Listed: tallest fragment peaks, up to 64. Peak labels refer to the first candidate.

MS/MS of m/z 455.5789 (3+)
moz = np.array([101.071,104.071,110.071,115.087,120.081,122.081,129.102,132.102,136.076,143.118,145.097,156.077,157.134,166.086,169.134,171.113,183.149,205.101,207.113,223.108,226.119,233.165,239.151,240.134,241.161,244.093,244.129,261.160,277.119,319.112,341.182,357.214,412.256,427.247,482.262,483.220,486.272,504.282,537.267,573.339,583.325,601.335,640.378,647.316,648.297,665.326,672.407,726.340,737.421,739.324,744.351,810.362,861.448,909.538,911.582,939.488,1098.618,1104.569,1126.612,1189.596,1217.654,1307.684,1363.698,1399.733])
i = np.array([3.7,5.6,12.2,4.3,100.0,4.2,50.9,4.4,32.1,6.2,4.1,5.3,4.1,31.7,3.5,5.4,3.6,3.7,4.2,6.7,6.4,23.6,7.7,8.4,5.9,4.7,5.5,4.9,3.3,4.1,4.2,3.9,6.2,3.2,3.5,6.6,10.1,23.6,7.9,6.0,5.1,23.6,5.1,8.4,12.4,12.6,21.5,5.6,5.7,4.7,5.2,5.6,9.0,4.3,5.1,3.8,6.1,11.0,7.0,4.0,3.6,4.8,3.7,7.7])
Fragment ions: 101.071 is Q immonium, 120.081 is F immonium, 166.086 is y1, 233.165 is a2, 244.093 is int NE, 244.129 is b4-NH3++, 261.160 is b2, 277.119 is y2-H2O, 341.182 is int KDP, 357.214 is int IKD, 486.272 is b4-H2O, 504.282 is b4, 537.267 is y4, 573.339 is a5, 583.325 is b5-H2O, 601.335 is b5, 647.316 is y5-H2O, 648.297 is y5-NH3, 665.326 is y5, 861.448 is y7, 1104.569 is y9, 1217.654 is y10
Putative IDs:
1. FIKDPVQKNEF	99%
Error: +0.9 ppm
Bond coverage: 7 of 10
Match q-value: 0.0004
Species: Homo sapiens
Order not fixed by the main ion series: K3-D4, K8-E10

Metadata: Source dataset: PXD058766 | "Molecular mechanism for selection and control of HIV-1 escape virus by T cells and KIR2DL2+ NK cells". Species in the dataset: Homo sapiens and Human immunodeficiency virus 1. Recorded for this sample: strain: CD4.221-C*12:02; material: B lymphoblastoid cells; treatment: HIV-1 NL4-3 PolV472A infection; genotype: virus Pol V472A mutant; time: 3 days post infection; extract: HLA class I peptides (W6/32 immunoprecipitation); fraction: even fraction pool. Proteolytic digestion was not part of the sample preparation. MS/MS acquired on Q Exactive HF.